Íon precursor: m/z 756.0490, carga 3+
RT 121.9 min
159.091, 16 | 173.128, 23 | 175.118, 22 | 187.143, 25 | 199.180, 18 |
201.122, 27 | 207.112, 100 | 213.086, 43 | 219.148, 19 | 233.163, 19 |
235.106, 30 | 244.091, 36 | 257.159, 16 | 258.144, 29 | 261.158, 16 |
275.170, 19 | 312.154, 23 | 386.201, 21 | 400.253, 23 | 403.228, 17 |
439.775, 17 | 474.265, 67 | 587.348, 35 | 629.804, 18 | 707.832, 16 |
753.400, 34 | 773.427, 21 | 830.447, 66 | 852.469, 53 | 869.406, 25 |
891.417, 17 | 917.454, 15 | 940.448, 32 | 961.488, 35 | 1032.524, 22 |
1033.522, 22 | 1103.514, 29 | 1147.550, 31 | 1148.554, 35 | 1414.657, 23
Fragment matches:
  707.832 y12(2+)
  753.400 b8
  852.469 b9
  869.406 y7
  940.448 y8
  1103.514 y9
  1414.657 y12
Peptide call: GFGHIGIAVPDVYAAC[Carbamidomethyl]DTFKK
Confidence: 0.90
Not ruled out: none close
Modified residues: carbamidomethylation on C16 | Precursor error: -0.0 ppm | Bonds covered: 5 of 20 | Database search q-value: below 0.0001 | From protein: Lactoylglutathione lyase (GLO1, A0A671U0Q2) | Protein positions: 126-146 | Taxon: Sparus aurata | Precursor neutral mass: 2265.125 Da | Order not shown by the fragments: G1-A8, P10-V12, A15-K21
Likely interfering peptide: SFQDAMGWIAQQK/2 at m/z 755.36, with b2 235.106, y2 275.170, y3 403.228, y4 474.265, y5 587.348, y6 773.427, y7 830.447, y8 961.488, y9 1032.524, y10 1147.550

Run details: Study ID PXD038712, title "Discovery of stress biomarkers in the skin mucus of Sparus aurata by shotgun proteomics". The sample was prepared from Sparus aurata. Recorded for this sample: material: skin mucus; treatment: hypoxia. For digestion, trypsin was used. Instrument | Q Exactive.